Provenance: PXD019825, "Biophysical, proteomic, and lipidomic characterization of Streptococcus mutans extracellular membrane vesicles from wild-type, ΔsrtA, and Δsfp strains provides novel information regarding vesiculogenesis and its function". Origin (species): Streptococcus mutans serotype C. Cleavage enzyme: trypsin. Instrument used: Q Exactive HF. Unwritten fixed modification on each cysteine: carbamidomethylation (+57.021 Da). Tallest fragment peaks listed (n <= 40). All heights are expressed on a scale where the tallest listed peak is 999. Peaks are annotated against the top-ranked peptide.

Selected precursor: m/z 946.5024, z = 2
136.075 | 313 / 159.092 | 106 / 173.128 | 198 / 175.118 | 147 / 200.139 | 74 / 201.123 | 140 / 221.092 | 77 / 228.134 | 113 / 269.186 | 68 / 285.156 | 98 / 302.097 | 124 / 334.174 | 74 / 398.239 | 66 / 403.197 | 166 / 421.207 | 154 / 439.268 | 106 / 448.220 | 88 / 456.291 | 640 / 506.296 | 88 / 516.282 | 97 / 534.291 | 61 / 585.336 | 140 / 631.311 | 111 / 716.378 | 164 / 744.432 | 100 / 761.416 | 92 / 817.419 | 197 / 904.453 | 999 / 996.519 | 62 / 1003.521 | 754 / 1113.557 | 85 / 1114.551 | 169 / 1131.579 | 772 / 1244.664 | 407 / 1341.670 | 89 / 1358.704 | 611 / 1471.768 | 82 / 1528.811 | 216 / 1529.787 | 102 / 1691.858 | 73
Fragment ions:
Imm-Y: 136.08
a2: 173.13
y1: 175.12
int LN-28: 200.14
b2: 201.12
int YG: 221.09
int LN: 228.13
int GLN: 285.16
int LYG: 334.17
int GLNL: 398.24
b4-18: 403.20
b4: 421.21
y4-17: 439.27
int YGLN: 448.22
y4: 456.29
a5: 506.30
b5-18: 516.28
b5: 534.29
y5: 585.34
b6-17: 631.31
y6: 716.38
b7: 761.42
y7: 817.42
y8: 904.45
y9: 1003.52
y10-17: 1114.55
y10: 1131.58
y11: 1244.66
y12-17: 1341.67
y12: 1358.70
y14: 1528.81
Top candidate: SLYGLNLQVSTMEPALR (confident)
PTMs: none
Calculated monoisotopic mass: 1890.9873 Da
Precursor error: +1.5 ppm
Share of listed intensity explained: 90%
Backbone bonds with an ion: 13 of 16
Taxon: Streptococcus mutans
Order not shown by the fragments: S1-L2, P14-L16